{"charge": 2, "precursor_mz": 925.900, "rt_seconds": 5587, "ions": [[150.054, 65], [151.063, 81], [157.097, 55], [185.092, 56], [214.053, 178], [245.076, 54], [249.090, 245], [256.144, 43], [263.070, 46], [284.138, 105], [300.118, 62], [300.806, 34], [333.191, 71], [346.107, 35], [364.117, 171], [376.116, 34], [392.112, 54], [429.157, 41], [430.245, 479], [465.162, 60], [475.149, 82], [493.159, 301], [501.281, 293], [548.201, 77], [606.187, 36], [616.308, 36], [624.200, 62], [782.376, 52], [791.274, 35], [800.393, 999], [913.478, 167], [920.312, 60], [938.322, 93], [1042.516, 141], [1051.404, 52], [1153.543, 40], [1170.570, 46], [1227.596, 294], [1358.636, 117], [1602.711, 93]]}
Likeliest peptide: TM(ox)DEMGQEIPSDAPWK
Probability: 0.99
PTMs: oxidation on M2 | Bond coverage: 12 of 15 | Organism: Rattus norvegicus | Residues whose order the peaks leave open: T1-M2, P10-S11, W15-K16
Ions assigned:
800.393 y7
430.245 y3
493.159 b4
1227.596 y11
501.281 y4
249.090 b2
364.117 b3
913.478 y8
1042.516 y9
1358.636 y12
284.138 int(PW)
938.322 b8
1602.711 y14
475.149 b4-H2O
333.191 y2
624.200 b5
300.118 b3-CH4SO
920.312 b8-H2O
465.162 a4
185.092 b2-CH4SO
245.076 int(DE)
392.112 int(M(ox)DE)
1051.404 b9
782.376 y7-H2O
263.070 int(M(ox)D)
1170.570 y10
256.144 int(PW-CO)
1153.543 y10-NH3
616.308 y5
606.187 b5-H2O
791.274 b7-H2O
346.107 b3-H2O
376.116 int(DEM)

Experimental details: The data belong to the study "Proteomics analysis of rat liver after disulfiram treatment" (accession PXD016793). The sample was prepared from Rattus norvegicus. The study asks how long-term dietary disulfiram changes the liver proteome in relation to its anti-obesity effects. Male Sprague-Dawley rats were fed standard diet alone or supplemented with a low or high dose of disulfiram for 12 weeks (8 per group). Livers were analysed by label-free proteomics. Experimental condition: strain: Sprague-Dawley; material: liver; treatment: disulfiram; dose: 100 mg/kg body weight; medium: standard diet; time: 12 weeks. Proteins were cut into peptides with trypsin. Instrument: Q Exactive, HCD.